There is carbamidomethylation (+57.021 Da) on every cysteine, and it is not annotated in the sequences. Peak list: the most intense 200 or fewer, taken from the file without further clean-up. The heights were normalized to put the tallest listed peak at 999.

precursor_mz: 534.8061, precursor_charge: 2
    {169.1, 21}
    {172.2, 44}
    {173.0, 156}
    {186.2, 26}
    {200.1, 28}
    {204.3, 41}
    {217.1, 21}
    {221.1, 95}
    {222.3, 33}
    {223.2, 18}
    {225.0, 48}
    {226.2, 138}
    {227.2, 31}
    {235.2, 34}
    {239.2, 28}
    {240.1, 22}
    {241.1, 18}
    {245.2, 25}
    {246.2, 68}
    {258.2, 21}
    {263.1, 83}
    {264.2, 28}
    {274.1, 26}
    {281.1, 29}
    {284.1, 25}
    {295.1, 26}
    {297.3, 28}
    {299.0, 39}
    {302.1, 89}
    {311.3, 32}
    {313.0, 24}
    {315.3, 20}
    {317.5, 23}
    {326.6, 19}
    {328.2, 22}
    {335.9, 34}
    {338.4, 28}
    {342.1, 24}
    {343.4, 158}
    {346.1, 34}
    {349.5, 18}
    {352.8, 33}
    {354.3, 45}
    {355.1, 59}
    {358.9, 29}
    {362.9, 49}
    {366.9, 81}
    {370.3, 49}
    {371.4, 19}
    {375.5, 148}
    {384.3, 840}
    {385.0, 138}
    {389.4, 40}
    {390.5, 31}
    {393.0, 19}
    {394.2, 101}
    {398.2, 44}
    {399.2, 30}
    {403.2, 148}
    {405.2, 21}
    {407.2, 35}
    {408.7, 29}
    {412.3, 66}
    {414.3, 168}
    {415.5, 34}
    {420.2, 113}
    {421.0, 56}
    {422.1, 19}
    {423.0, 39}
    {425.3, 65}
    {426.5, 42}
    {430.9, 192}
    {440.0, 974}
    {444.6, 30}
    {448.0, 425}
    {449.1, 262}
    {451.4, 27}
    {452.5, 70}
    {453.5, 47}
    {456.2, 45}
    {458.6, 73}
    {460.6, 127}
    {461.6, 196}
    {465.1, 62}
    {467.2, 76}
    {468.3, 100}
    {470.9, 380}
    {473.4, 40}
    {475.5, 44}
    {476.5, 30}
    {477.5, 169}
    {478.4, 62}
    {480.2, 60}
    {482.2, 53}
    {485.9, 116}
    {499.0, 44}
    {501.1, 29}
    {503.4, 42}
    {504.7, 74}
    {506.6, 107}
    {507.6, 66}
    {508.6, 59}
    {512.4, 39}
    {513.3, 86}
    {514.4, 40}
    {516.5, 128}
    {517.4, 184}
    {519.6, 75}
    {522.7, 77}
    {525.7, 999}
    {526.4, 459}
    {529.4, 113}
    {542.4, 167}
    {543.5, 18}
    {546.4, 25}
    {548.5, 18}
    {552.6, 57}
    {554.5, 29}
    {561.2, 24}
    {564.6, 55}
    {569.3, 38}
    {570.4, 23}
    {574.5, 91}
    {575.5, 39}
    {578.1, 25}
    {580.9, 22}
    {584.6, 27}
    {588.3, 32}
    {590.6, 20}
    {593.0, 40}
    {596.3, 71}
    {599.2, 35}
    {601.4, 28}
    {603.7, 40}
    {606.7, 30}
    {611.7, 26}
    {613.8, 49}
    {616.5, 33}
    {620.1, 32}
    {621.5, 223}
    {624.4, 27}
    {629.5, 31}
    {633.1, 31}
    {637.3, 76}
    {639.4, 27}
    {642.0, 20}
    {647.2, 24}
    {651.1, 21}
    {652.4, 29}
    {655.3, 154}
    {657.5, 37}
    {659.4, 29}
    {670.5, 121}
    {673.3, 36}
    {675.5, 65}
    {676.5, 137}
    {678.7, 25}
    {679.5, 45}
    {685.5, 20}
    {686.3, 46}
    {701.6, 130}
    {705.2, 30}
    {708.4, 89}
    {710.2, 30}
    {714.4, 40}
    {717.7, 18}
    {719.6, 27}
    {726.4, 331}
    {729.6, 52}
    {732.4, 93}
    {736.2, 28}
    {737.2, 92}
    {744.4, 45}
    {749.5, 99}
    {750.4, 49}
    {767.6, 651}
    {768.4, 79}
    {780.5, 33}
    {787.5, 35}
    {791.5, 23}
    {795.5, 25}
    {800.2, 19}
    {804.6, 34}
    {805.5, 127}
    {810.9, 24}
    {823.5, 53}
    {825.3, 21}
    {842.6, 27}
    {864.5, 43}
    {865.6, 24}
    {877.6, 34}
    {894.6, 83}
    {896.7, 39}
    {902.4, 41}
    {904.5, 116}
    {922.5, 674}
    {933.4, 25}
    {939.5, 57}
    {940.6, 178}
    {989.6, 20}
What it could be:
1. GDEPKKAPVK [firm]
Modifications: none
Molecular formula: C47H81N13O15
Calculated monoisotopic mass: 1067.5975 Da
Mass error: +0.1 ppm
Intensity explained: 39%
Cleavages seen: 9 of 9
Protein match: Histone H1.0 (H1-0, A0A6J0T411)
Location: 98-107
Species: Pogona vitticeps
Neutral mass: 1067.598 Da
Order not fixed by the main ion series: none
What each peak is: 173.0 [b2]; 246.2 [y2]; 274.1 [a3]; 284.1 [b3-H2O]; 302.1 [b3]; 343.4 [y3]; 384.3 [y7^2]; 414.3 [y4]; 415.5 [y4 iso1]; 440.0 [y8-H2O^2]; 506.6 [y9^2]; 525.7 [precursor-H2O^2]; 542.4 [y5]; 543.5 [y5 iso1]; 637.3 [b6-H2O]; 655.3 [b6]; 670.5 [y6]; 708.4 [b7-H2O]; 726.4 [b7]; 767.6 [y7]; 768.4 [y7 iso1]; 805.5 [b8-H2O]; 823.5 [b8]; 894.6 [a9]; 904.5 [b9-H2O]; 922.5 [b9]

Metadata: The sample derives from Pogona vitticeps. Proteolysis: trypsin. The peptides were measured on Orbitrap Fusion Lumos. Fragments were measured at unit resolution, so match them within 0.5 m/z.